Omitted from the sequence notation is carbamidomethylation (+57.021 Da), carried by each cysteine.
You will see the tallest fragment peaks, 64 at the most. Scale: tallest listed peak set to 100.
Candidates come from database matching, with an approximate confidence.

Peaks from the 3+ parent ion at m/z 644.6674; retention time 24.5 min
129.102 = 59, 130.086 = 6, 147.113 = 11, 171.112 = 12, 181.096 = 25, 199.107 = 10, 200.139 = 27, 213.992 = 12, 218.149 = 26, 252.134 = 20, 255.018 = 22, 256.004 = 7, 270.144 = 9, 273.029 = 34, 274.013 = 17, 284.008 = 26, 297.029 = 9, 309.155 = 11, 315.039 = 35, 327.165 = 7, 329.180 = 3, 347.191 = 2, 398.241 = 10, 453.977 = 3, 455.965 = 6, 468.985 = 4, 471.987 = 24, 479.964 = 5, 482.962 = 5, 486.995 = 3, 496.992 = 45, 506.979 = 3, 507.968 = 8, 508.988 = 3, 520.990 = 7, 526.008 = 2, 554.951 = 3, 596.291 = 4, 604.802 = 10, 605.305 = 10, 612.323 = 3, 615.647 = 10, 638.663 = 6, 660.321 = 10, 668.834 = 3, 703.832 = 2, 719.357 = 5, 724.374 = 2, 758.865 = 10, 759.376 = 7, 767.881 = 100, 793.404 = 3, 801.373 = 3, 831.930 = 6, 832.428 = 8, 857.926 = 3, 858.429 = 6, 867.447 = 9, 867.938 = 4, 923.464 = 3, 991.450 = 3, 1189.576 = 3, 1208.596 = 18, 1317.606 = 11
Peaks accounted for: 129.102 = y_1-H2O | 130.086 = y_1-NH3 | 147.113 = y_1 | 171.112 = a_2 | 181.096 = b_2-H2O | 199.107 = b_2 | 200.139 = y_2-H2O | 218.149 = y_2 | 252.134 = b_3-H2O | 270.144 = b_3 | 309.155 = PTQ-H2O internal | 327.165 = PTQ internal | 329.180 = y_3-H2O | 347.191 = y_3 | 398.241 = b_4 | 554.951 = y_16^3 | 596.291 = y_12-NH3^2 | 604.802 = y_12^2 | 605.305 = y_12^2+i | 638.663 = prec-H2O^3 | 660.321 = y_13-NH3^2 | 668.834 = y_13^2 | 719.357 = y_14^2 | 759.376 = y_15-NH3^2 | 767.881 = y_15^2 | 793.404 = b_16^2 | 801.373 = y_8 | 831.930 = y_16^2 | 832.428 = y_16^2+i | 857.926 = b_17^2 | 858.429 = b_17^2+i | 867.447 = y_17^2 | 1208.596 = y_12
Candidate: PTAKPTQPGPRPGGNEEAK, 0.99
Mods: none | Formula: C82H134N26O28 | Monoisotopic mass: 1930.9861 Da | Error: -3.0 ppm | Share of listed intensity explained: 57% | Cleavages seen: 10 of 18 | Protein: Fibroblast growth factor-binding protein 2 (FGFBP2, Q9BYJ0) | Protein's organism: Homo sapiens | Neutral mass: 1930.980 Da | Stretches of unproven order: P1-T2, P8-R11, P12-E16

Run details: Species of origin: Homo sapiens. Digest: trypsin. Peptide fragmentation: HCD.